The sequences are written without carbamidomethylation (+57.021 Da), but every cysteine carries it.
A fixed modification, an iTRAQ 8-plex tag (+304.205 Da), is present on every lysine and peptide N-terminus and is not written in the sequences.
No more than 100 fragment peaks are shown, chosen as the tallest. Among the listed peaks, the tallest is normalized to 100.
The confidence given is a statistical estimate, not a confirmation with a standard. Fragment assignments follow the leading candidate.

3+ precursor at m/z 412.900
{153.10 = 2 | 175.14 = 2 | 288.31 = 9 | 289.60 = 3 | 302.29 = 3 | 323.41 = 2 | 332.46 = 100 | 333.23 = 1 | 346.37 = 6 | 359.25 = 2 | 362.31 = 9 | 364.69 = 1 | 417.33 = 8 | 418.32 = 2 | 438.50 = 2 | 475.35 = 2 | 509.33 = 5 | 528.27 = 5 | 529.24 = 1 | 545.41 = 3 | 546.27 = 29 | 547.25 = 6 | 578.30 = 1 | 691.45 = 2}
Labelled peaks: 175.14 (y1) | 288.31 (y2) | 417.33 (y3) | 546.27 (y4) | 438.50 (y7++) | 362.31 (b1) | 509.33 (b2) | 691.45 (b4) | 346.37 (b4++) | 475.35 (b6++) | 528.27 (y4-H2O) | 418.32 (y3 isotope) | 529.24 (y4-H2O isotope) | 547.25 (y4 isotope)
Peptide call: GFS[-18.0106]LEELR 0.90
Modified residues: dehydration on S3; Calculated monoisotopic mass: 1235.6817 Da; Matched intensity: 43%; Bond coverage: 6 of 7; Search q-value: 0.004; Observed mass: 1235.678 Da; Order not fixed by the main ion series: S3-L4

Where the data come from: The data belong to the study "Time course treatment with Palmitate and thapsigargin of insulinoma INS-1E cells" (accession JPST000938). Taxonomy: Rattus rattus. Experimental condition: material: INS-1E insulinoma cells; strain: INS-1E. The digesting enzyme was trypsin. Instrument = LTQ Orbitrap Velos; fragmentation = CID. Expect fragment mass errors of up to 0.5 m/z.